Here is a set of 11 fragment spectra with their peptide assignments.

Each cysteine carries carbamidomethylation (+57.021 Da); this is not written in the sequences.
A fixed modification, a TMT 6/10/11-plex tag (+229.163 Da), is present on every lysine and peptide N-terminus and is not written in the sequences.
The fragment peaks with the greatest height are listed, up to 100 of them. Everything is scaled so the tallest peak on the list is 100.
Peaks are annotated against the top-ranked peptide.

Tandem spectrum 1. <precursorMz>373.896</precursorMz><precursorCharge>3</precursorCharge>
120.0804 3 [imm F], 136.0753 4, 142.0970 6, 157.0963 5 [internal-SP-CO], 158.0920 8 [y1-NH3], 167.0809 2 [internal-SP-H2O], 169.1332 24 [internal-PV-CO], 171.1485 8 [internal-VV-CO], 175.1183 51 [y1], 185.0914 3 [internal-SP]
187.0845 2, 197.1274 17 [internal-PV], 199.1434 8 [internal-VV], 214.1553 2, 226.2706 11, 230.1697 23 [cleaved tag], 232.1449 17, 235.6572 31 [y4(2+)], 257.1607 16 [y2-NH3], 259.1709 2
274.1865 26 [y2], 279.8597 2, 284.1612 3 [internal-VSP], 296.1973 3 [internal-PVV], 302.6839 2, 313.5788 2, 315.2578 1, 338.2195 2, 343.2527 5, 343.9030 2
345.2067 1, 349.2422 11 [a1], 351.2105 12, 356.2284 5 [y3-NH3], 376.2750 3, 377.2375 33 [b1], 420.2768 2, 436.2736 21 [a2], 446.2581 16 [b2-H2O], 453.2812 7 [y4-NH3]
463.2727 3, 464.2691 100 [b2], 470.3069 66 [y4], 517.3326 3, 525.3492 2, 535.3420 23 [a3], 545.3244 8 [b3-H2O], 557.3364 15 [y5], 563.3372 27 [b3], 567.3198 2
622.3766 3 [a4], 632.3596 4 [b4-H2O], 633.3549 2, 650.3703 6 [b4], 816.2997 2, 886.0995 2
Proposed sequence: FSVSPVVR (prob. 0.99)
Modified residues: only the fixed ones
Explained intensity: 86%
Cleavages seen: 6 of 7

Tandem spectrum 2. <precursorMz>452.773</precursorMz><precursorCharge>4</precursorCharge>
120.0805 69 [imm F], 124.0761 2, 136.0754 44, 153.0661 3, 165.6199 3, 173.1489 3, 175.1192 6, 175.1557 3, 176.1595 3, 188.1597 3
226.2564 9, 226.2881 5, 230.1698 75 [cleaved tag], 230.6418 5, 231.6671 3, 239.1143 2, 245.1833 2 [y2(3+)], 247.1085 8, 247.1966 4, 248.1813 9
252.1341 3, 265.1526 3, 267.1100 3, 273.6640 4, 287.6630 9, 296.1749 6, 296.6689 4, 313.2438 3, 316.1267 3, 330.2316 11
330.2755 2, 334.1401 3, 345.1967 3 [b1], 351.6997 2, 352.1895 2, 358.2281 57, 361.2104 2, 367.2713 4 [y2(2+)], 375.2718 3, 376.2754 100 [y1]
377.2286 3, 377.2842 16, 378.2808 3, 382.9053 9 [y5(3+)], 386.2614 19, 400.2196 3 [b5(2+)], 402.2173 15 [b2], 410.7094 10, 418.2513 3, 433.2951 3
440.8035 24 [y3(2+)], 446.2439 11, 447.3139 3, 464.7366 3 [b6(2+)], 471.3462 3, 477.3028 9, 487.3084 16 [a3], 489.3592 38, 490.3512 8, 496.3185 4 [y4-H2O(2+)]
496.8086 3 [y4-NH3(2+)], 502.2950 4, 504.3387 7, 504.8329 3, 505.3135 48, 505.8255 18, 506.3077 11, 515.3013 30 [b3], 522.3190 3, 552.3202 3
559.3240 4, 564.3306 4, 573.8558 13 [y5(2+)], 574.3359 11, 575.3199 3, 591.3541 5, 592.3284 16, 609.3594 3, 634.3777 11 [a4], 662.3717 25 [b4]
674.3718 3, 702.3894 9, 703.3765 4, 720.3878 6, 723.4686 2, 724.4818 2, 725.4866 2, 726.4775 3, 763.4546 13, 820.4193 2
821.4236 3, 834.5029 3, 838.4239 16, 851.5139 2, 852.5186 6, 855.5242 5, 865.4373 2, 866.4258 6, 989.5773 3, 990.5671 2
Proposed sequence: DGLFHEFKK (prob. 0.99)
Modified residues: only the fixed ones
Explained intensity: 40%
Cleavages seen: 8 of 8

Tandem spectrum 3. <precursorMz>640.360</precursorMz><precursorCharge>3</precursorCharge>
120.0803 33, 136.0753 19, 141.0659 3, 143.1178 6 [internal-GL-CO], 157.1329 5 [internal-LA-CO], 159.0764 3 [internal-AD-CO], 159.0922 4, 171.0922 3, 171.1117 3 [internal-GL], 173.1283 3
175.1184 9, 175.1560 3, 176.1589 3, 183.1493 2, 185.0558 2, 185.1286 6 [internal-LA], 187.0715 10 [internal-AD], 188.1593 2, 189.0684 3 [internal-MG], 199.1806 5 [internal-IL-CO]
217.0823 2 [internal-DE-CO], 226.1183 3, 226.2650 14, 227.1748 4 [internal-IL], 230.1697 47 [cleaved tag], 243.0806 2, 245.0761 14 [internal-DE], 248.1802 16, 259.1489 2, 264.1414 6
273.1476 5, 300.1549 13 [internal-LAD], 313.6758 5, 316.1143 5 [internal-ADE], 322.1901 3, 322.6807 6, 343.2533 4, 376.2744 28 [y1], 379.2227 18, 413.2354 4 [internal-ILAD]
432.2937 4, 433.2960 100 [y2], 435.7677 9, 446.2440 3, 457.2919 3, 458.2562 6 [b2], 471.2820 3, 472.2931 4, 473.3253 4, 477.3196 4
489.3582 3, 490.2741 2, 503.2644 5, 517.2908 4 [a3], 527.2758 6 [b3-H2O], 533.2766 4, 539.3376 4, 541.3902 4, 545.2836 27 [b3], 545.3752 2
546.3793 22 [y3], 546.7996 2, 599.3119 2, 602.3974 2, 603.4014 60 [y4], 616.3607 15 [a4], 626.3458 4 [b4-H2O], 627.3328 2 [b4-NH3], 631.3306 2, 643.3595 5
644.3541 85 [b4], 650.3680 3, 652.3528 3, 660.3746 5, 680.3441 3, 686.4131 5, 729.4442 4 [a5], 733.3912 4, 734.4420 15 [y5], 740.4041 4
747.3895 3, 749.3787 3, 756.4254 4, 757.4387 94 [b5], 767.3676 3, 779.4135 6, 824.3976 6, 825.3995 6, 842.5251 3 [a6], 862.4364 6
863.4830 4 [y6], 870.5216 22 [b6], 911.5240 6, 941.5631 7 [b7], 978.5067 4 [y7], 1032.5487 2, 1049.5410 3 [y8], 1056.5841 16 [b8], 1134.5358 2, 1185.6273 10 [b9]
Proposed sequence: NNSVILADEMGLGK (prob. 0.99)
Modified residues: only the fixed ones
Explained intensity: 68%
Cleavages seen: 12 of 13

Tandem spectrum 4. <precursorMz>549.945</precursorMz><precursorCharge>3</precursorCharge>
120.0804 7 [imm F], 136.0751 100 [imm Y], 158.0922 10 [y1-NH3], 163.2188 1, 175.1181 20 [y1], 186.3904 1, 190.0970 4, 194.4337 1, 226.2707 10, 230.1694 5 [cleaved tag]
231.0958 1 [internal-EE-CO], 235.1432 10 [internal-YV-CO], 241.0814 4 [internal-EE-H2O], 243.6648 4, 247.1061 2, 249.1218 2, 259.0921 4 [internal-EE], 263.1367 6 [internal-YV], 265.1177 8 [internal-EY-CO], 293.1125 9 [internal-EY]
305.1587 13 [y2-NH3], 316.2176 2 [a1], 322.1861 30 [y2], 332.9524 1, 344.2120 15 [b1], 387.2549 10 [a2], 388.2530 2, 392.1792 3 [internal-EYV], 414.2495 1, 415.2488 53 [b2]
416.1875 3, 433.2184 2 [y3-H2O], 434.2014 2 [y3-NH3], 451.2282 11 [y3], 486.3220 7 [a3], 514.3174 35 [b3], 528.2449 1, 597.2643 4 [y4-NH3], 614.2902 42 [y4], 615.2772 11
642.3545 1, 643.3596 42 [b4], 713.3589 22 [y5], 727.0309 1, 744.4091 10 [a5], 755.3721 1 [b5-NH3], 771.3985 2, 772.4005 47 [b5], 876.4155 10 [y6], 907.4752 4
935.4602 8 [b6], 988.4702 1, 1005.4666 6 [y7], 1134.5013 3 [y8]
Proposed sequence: NAVEEYVYEFR (prob. 0.99)
Modified residues: only the fixed ones
Explained intensity: 91%
Cleavages seen: 10 of 10

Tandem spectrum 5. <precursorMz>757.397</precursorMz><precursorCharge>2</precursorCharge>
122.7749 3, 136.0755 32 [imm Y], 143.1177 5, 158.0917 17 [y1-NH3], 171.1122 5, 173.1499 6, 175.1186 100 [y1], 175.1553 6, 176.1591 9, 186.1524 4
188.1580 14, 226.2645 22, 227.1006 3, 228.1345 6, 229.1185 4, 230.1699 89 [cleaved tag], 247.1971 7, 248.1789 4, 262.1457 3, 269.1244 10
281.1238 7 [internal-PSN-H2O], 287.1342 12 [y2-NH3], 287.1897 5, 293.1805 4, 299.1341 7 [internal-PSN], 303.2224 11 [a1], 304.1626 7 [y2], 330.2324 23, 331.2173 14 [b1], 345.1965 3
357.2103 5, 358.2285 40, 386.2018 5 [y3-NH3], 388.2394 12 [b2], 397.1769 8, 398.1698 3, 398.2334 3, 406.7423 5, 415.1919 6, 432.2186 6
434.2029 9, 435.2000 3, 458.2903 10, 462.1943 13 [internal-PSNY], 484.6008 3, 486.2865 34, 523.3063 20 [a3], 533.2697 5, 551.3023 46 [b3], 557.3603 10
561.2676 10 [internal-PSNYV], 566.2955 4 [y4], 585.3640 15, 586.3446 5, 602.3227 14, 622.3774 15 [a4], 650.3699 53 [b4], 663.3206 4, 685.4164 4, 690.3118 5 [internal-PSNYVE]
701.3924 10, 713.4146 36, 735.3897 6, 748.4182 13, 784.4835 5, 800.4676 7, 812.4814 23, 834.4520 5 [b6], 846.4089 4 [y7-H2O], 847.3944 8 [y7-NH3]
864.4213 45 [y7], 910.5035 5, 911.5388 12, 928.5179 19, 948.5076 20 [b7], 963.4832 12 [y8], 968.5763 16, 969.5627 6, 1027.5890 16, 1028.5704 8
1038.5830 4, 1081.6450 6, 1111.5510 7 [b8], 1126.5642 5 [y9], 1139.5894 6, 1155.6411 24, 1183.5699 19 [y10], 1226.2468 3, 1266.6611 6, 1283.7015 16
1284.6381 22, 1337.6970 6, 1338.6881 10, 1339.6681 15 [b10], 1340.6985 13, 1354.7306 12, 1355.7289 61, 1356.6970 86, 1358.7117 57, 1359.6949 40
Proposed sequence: TGYVPSNYVER (prob. 0.99)
Modified residues: only the fixed ones
Explained intensity: 41%
Cleavages seen: 9 of 10

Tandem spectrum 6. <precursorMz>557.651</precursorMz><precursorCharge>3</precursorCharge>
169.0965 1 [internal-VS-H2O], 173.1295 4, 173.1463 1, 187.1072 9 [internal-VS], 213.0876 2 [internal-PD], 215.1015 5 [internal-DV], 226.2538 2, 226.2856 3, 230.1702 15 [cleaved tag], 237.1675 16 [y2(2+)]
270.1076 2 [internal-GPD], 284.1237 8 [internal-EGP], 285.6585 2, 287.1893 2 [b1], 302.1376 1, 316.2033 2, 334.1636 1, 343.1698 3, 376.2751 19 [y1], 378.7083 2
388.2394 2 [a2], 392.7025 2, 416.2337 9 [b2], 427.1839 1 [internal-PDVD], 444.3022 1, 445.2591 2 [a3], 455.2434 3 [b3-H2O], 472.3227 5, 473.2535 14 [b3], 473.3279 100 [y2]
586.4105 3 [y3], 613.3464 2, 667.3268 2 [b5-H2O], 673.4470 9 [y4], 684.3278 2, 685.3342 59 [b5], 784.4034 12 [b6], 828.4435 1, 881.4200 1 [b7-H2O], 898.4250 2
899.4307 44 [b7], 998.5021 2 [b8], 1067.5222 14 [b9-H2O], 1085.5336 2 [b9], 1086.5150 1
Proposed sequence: GEGPDVDVSLPK (prob. 0.99)
Modified residues: only the fixed ones
Explained intensity: 91%
Cleavages seen: 10 of 11

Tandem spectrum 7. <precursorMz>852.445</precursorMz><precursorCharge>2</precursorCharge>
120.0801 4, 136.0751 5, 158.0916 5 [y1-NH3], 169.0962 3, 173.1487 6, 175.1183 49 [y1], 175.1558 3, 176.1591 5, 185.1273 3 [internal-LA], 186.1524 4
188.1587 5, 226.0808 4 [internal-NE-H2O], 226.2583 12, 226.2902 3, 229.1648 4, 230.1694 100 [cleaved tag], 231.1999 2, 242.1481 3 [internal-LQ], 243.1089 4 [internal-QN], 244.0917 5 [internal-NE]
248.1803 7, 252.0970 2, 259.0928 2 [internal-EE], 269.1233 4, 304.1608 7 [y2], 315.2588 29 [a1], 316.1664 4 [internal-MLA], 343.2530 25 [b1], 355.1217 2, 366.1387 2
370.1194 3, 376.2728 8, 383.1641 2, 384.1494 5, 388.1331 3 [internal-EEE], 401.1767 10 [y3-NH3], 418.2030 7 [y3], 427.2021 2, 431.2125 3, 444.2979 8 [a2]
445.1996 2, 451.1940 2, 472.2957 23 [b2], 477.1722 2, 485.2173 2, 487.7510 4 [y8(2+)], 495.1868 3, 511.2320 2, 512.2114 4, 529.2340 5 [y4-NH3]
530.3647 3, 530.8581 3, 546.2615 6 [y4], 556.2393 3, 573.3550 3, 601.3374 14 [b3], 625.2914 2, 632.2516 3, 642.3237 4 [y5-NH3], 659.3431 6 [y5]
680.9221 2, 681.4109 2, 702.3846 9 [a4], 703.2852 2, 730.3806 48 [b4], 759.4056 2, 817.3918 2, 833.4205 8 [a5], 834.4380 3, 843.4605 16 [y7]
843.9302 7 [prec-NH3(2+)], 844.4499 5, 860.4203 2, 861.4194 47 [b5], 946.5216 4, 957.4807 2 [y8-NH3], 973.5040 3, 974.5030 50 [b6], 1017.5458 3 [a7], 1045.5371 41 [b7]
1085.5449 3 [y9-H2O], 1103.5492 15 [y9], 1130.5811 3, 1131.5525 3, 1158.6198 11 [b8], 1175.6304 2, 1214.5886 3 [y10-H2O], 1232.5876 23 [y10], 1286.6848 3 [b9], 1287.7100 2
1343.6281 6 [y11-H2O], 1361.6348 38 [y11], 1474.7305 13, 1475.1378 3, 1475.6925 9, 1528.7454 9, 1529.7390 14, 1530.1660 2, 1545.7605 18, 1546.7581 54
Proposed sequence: IEEEMLALQNER (prob. 0.99)
Modified residues: only the fixed ones
Explained intensity: 70%
Cleavages seen: 11 of 11

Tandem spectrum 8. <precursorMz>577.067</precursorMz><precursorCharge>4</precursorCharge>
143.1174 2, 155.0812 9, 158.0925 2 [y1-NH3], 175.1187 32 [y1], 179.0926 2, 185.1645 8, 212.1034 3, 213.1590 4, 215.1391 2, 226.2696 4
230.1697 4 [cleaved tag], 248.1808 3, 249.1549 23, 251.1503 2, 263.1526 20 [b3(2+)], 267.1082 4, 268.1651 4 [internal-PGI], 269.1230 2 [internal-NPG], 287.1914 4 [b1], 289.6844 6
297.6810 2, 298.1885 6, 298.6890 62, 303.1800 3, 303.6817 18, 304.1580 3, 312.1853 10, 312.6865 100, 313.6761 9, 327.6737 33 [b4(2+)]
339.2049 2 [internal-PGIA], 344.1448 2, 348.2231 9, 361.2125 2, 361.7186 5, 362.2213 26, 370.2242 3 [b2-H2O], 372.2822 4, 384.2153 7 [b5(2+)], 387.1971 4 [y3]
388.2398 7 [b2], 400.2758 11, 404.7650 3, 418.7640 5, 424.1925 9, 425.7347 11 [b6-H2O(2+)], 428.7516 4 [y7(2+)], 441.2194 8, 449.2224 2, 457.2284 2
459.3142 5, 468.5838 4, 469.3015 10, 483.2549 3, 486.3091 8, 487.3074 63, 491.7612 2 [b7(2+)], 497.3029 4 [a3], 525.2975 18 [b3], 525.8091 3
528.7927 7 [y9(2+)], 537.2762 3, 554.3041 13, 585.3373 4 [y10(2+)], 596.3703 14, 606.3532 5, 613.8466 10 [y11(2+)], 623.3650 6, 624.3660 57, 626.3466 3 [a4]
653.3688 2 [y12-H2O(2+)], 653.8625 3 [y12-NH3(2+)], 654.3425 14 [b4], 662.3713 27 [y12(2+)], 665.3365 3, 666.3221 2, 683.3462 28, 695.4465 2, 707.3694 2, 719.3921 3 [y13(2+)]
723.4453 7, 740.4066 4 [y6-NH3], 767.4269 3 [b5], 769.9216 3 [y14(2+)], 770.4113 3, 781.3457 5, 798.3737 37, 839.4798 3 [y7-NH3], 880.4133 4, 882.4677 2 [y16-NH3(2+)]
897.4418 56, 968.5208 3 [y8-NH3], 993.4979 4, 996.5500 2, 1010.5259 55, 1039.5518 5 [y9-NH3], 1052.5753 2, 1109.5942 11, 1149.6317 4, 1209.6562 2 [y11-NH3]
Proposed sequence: GTHELTNPGIAEVTIRPDR (prob. 0.99)
Modified residues: only the fixed ones
Explained intensity: 25%
Cleavages seen: 13 of 18

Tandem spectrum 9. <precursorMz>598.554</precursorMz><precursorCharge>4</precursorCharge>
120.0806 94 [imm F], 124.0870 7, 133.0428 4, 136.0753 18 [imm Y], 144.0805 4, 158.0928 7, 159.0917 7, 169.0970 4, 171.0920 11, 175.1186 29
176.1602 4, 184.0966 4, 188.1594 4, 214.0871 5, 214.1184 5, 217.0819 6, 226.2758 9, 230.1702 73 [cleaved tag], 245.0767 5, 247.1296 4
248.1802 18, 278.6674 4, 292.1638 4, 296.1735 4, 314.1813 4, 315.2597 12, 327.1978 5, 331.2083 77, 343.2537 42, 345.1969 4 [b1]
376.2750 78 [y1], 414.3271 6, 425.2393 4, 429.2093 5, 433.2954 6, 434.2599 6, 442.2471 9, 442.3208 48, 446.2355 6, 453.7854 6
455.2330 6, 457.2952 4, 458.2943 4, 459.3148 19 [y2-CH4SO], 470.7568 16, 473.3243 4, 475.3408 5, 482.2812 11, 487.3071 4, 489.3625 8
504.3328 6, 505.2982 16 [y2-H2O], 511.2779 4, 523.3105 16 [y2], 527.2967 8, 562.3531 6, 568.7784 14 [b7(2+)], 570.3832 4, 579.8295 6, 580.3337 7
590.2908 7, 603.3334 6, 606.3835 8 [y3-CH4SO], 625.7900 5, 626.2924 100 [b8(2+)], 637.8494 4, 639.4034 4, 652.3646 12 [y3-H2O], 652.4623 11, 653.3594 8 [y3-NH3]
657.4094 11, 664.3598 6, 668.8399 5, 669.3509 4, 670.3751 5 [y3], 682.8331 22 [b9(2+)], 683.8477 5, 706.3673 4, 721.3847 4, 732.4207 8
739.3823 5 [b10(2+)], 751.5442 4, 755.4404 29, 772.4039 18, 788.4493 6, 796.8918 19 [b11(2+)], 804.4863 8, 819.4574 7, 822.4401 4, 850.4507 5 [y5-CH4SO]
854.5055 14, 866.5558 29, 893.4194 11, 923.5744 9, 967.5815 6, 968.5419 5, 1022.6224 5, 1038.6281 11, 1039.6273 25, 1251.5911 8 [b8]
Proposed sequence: DRTQQYDDLIDEFM[Oxidation]K (prob. 0.99)
Modified residues: oxidation on M14
Explained intensity: 41%
Cleavages seen: 9 of 14

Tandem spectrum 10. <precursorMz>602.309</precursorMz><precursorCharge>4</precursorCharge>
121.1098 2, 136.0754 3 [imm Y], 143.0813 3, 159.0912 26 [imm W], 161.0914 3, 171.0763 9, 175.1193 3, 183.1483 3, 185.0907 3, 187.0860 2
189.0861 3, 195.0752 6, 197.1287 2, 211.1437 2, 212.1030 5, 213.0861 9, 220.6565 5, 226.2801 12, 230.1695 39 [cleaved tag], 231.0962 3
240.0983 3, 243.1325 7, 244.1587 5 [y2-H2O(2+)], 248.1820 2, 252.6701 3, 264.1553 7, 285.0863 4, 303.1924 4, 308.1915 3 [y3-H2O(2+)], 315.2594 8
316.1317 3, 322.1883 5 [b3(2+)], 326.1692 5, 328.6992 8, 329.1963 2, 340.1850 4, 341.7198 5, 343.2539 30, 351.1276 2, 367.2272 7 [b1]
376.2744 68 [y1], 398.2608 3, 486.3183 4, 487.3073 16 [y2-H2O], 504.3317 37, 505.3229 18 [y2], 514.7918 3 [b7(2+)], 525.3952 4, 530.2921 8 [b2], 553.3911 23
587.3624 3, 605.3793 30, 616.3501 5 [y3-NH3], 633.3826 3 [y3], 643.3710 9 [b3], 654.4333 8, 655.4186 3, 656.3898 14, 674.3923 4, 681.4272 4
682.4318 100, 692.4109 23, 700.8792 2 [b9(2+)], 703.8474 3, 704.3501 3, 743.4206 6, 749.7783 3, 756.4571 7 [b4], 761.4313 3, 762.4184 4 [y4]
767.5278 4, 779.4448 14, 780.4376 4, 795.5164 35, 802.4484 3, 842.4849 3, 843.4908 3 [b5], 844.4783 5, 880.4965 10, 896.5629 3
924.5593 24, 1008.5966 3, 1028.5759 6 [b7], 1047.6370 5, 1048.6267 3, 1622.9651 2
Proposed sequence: HYLLSQGWWDEEQEK (prob. 0.99)
Modified residues: only the fixed ones
Explained intensity: 30%
Cleavages seen: 11 of 14

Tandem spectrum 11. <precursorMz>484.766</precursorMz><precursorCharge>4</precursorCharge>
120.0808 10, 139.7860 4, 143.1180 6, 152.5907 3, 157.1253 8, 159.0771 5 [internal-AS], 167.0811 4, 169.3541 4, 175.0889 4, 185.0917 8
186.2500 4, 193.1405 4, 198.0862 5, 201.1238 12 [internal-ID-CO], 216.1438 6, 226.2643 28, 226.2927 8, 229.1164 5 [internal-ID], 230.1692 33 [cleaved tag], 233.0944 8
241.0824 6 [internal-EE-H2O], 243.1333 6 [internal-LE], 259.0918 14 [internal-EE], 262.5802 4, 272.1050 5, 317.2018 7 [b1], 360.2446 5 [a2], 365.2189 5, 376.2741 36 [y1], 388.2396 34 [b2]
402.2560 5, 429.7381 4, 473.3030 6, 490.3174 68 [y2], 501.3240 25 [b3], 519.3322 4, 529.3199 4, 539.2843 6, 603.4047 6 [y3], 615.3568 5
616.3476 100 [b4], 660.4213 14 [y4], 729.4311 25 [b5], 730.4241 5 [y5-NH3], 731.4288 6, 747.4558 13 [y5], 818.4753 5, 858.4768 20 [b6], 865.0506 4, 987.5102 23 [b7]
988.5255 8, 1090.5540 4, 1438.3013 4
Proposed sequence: SAIDLEEMASGLNK (prob. 0.99)
Modified residues: only the fixed ones
Explained intensity: 71%
Cleavages seen: 12 of 13

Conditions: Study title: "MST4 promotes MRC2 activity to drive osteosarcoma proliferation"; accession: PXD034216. The sample was taken from Homo sapiens. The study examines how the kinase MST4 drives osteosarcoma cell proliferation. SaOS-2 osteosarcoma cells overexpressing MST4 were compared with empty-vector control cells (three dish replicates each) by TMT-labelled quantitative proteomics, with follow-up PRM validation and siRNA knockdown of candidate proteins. Experimental condition: strain: SaOS-2; material: osteosarcoma cells; tmt mix: MST4 overexpression and empty vector control, three replicates each. Proteins were proteolysed with trypsin. Run on Orbitrap Fusion, fragmented with HCD.